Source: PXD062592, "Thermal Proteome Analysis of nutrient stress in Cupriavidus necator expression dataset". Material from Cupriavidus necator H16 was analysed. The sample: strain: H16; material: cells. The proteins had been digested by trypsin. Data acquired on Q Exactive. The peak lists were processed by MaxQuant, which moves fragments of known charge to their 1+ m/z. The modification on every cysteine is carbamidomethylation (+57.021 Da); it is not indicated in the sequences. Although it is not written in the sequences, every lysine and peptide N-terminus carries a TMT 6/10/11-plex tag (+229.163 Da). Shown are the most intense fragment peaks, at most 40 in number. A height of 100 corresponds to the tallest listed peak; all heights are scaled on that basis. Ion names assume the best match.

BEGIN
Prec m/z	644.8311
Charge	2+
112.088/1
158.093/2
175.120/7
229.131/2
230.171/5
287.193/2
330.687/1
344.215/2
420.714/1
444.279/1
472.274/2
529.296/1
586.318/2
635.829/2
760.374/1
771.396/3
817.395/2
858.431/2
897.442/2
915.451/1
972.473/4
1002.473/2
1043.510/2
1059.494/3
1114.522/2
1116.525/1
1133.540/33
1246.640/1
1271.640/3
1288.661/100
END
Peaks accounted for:
* 112.088 = imm R-NH3
* 158.093 = y1-NH3
* 175.120 = y1
* 229.131 = y2-NH3
* 230.171 = intact tag
* 287.193 = b1
* 344.215 = b2
* 444.279 = a3
* 472.274 = b3
* 529.296 = b4
* 586.318 = b5
* 635.829 = parent-H2O(2+)
* 760.374 = y9
* 771.396 = b7
* 817.395 = y10
* 858.431 = b8
* 897.442 = b9-H2O
* 915.451 = b9
* 972.473 = b10
* 1002.473 = y12
* 1043.510 = b11
* 1288.661 = parent
Proposed sequence: GGQGGGQSGGAAR
Probability: 99%
Modified residues: only the fixed ones; Monoisotopic mass: 1287.6483 Da; Intensity explained: 77%; Bonds covered: 11 of 12; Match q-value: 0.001; Measured neutral mass: 1287.648 Da; Residues the ladder does not order: G6-Q7